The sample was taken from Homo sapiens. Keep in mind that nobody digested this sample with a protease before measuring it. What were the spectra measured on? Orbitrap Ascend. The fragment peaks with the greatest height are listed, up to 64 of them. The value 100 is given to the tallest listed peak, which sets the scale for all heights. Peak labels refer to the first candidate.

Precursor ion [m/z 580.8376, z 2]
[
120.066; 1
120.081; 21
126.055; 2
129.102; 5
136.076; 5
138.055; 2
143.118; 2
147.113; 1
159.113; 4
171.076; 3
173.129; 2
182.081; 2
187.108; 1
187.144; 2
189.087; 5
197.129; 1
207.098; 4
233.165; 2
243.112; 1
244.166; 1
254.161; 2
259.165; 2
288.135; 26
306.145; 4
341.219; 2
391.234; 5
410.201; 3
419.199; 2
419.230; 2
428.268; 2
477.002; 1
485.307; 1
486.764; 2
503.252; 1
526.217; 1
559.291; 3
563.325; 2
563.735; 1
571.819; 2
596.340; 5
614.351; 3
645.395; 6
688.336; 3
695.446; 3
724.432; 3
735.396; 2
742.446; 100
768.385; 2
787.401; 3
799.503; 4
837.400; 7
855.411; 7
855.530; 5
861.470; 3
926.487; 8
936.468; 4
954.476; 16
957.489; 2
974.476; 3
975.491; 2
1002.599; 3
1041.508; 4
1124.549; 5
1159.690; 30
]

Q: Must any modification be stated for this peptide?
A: Negative.

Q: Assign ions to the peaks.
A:
y1	147.113
y6	645.395
y7	742.446
y8	855.530
y8 2+	428.268
y9	1002.599
b3	306.145
b4	419.230
b8	787.401
y1-H2O	129.102
y7-H2O	724.432
b3-H2O	288.135
a4	391.234
internal SV-CO	159.113
internal SV	187.108
internal PPSSVK	596.340
imm(F)	120.081

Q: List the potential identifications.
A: ASFLPPSSVKK
Probability correct: 0.99

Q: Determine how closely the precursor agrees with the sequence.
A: The theoretical m/z is 580.8373, which gives an error of +0.5 ppm.

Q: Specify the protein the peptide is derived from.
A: Squalene monooxygenase (SQLE, Q14534), residues 390 to 400.

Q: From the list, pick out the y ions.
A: y1, y6, y7, y8 and y9.

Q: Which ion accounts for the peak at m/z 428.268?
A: Peak m/z 428.268 -> y8 2+: the last 8 residues (LPPSSVKK), charge 2+.